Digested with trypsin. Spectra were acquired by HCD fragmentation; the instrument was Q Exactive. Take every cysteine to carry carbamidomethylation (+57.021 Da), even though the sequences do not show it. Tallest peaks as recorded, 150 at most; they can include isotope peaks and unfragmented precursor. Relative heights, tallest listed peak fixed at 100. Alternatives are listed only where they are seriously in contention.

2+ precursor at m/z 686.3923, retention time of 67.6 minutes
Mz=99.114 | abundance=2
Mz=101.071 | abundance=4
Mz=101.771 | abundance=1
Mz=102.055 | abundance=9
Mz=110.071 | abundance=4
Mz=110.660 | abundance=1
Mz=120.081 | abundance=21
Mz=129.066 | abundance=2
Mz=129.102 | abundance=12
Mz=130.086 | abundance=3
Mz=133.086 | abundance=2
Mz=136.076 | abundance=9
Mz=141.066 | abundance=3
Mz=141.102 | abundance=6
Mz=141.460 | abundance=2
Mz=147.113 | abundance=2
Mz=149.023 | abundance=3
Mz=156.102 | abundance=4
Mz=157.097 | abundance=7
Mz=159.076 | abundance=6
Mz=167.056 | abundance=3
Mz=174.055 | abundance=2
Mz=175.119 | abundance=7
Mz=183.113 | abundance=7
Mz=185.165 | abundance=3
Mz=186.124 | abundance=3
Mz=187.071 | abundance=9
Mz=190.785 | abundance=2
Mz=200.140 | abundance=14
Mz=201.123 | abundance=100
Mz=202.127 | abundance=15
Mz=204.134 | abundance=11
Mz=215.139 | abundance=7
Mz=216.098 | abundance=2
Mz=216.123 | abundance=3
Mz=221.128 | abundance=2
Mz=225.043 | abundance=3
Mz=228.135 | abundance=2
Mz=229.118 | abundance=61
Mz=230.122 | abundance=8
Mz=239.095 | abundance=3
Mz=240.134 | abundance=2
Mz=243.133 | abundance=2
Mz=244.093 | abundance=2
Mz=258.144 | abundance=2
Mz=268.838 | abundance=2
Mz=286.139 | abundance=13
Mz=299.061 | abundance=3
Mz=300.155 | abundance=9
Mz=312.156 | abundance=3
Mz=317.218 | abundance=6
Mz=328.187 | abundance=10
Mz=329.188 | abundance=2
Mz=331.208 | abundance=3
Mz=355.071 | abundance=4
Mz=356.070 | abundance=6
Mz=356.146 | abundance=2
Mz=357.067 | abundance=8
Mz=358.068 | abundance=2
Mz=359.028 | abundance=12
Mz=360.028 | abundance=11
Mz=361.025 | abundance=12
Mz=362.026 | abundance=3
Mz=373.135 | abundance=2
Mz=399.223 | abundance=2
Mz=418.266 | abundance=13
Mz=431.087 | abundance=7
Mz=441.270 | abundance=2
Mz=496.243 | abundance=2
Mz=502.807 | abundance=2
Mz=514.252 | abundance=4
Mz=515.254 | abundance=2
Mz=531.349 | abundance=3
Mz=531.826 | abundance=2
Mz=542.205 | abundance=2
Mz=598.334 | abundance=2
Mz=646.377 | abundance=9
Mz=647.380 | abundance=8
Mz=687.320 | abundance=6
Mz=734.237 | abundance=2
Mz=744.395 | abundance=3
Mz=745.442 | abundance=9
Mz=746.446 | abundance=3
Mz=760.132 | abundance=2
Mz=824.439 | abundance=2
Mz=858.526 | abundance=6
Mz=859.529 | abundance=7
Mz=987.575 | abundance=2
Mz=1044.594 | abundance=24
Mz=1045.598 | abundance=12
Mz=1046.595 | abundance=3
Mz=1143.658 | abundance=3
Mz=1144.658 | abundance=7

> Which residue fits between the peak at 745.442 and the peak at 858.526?
For a gap of 113.084, the match is leucine or isoleucine (L/I), with residue mass 113.084.

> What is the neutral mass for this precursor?
1370.770 Da, where the mass equals 2 times (m/z − 1.00728).

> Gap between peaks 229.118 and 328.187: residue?
gap=99.069; residue=valine (V); residue mass=99.068

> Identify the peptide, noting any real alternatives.
DIVGELVDITLGK
Match confidence: 99%

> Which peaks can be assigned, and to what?
147.113 (y1 +K); 204.134 (y2 +G); 317.218 (y3 +L); 418.266 (y4 +T); 531.349 (y5 +I); 646.377 (y6 +D); 745.442 (y7 +V); 858.526 (y8 +L); 987.575 (y9 +E); 1044.594 (y10 +G); 1143.658 (y11 +V); 229.118 (b2 +DI); 328.187 (b3 +V); 514.252 (b5 +GE); 129.102 (y1-18); 130.086 (y1-17); 186.124 (y2-18); 496.243 (b5-18); 201.123 (a2); 157.097 (internal VG); 159.076 (internal GE-28); 187.071 (internal GE); 215.139 (internal IT); 243.133 (internal EL); 286.139 (internal VGE); 300.155 (internal GEL); 399.223 (internal IVGE); 441.270 (internal LVDI); 102.055 (imm(E)); 202.127 (a2 13C); 230.122 (b2 13C); 329.188 (b3 13C); 515.254 (b5 13C); 647.380 (y6 13C); 746.446 (y7 13C); 1045.598 (y10 13C); 1046.595 (y10 13C2)

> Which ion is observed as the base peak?
The peak at m/z 201.123 belongs to a2, i.e. the first 2 residues (DI), charge 1+, minus CO.

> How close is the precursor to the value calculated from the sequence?
Since the calculated m/z is 686.3901, the error works out to +3.2 ppm.

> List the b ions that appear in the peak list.
b2, b3 and b5.

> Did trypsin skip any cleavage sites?
Missed cleavages: none.